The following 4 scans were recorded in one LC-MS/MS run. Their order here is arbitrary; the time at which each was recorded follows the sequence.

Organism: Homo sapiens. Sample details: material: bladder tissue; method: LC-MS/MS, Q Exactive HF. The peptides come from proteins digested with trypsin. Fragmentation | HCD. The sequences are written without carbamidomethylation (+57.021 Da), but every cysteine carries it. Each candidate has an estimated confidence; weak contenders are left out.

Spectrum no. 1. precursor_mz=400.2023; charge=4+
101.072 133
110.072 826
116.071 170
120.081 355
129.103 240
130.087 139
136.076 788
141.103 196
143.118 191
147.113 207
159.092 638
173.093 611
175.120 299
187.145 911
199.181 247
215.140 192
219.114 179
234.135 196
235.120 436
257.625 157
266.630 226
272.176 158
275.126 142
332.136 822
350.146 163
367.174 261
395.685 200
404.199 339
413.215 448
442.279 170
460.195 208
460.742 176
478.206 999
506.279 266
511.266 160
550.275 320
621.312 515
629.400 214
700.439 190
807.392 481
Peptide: HPDQVTLWAHHEK
Est. probability: 0.99
Peak identities: b(4) 478.206, internal-TL-CO 187.145, imm H 110.072, b(3)-H2O 332.136, imm W 159.092, y(5) 621.312, y(6) 807.392, y(3) 413.215, b(2) 235.120, y(6)^2+ 404.199, y(4) 550.275, y(1)-H2O 129.103, b(4)-H2O 460.195, y(1) 147.113, y(6)-NH3^2+ 395.685, internal-TL 215.140, y(7)^2+ 460.742, b(3) 350.146, y(8)^2+ 511.266, internal-HH 275.126, y(1)-NH3 130.087, imm Q 101.072
Eluted at 36.2 min

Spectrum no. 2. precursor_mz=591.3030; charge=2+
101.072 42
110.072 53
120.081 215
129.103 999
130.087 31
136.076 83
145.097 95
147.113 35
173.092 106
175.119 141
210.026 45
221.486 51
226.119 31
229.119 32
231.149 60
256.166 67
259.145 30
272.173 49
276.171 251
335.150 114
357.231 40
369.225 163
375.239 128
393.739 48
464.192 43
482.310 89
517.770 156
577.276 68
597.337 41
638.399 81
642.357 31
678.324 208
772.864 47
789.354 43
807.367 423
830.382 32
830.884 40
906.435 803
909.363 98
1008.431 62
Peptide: FKVETLECR
Est. probability: 0.99
Peak identities: y(7) 906.435, y(6) 807.367, b(2) 276.171, imm F 120.081, y(5) 678.324, y(8)^2+ 517.770, y(1) 175.119, b(3) 375.239, y(2) 335.150, y(4) 577.276, y(6)-H2O 789.354, y(3) 464.192, b(3)-H2O 357.231, internal-VE 229.119, b(2)-NH3 259.145
Eluted at 42.7 min

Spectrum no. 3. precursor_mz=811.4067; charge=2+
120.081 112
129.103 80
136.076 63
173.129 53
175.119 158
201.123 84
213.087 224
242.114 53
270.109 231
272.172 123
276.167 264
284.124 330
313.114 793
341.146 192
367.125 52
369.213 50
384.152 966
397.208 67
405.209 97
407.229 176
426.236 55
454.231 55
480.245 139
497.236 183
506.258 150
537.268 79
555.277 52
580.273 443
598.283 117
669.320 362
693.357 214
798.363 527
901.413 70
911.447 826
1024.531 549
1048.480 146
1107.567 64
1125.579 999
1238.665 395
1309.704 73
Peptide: [+43.0058]-GPDALTLLEYTETR
Est. probability: 0.99
Peak identities: y(9) 1125.579, b(4) 384.152, y(7) 911.447, b(3) 313.114, y(8) 1024.531, y(6) 798.363, b(6)-H2O 580.273, y(10) 1238.665, y(5) 669.320, internal-PDA 284.124, y(2) 276.167, internal-PD 213.087, b(7)-H2O 693.357, b(5) 497.236, y(1) 175.119, y(4) 506.258, b(6) 598.283, y(3) 405.209, y(11) 1309.704, internal-PDAL 397.208, y(9)-H2O 1107.567, imm Y 136.076
Eluted at 98.8 min

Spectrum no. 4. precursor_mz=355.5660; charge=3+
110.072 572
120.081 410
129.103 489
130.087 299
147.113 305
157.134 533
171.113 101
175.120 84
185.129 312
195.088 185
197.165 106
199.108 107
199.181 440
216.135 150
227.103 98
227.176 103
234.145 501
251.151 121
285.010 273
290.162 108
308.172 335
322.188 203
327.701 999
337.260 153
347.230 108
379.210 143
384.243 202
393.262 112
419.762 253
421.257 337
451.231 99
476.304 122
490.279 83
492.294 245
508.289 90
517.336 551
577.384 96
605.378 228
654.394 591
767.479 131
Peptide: ILAIHGLISK
Est. probability: 0.99
Peak identities: y(6)^2+ 327.701, y(6) 654.394, imm H 110.072, y(5) 517.336, internal-LA-CO 157.134, y(2) 234.145, y(1)-H2O 129.103, a(2) 199.181, internal-IHGL 421.257, internal-IHG 308.172, internal-LA 185.129, y(1) 147.113, y(1)-NH3 130.087, y(8)^2+ 419.762, b(6) 605.378, internal-AIH 322.188, y(7)^2+ 384.243, internal-HG 195.088, y(2)-H2O 216.135, internal-AIHG 379.210, y(7) 767.479, y(9)^2+ 476.304, internal-IH 251.151, y(3) 347.230, b(2) 227.176, internal-GL 171.113, a(6) 577.384
Eluted at 52.0 min